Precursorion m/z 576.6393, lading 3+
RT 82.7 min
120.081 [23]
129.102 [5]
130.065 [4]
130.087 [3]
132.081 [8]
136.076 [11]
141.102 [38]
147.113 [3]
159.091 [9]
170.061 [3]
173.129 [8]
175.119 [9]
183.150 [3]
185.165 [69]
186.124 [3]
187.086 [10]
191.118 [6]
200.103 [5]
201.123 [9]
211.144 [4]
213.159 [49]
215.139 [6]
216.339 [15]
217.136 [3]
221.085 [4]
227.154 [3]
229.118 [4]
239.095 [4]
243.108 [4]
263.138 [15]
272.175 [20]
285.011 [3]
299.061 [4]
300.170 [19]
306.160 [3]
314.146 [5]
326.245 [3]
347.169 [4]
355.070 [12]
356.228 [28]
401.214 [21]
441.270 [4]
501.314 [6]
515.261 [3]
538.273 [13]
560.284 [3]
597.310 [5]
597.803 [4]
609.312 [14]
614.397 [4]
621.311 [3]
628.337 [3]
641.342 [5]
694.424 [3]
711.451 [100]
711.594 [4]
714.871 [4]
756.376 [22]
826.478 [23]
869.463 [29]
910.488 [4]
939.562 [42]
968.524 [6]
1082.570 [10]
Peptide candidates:
#1 LWFAQNVLFAHPER | firm, 98%
Modified residues: none; Error: +1.0 ppm; Share of listed intensity explained: 28%; Backbone bonds with an ion: 10 of 13; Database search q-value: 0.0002; Neutral mass: 1726.896 Da; Stretches of unproven order: L1-W2, A4-Q5, P12-E13
Matched peaks:
imm F: 120.081
imm W: 159.091
y1: 175.119
a2: 272.175
b2: 300.170
internal AQN: 314.146
internal FAQ: 347.169
y3: 401.214
y4: 538.273
y10-NH3++: 597.310
y5: 609.312
y11++: 641.342
y12++: 714.871
y6: 756.376
y7: 869.463
y8: 968.524
y9: 1082.570

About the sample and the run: Digest: trypsin. Spectra were recorded on Q Exactive HF-X using HCD fragmentation.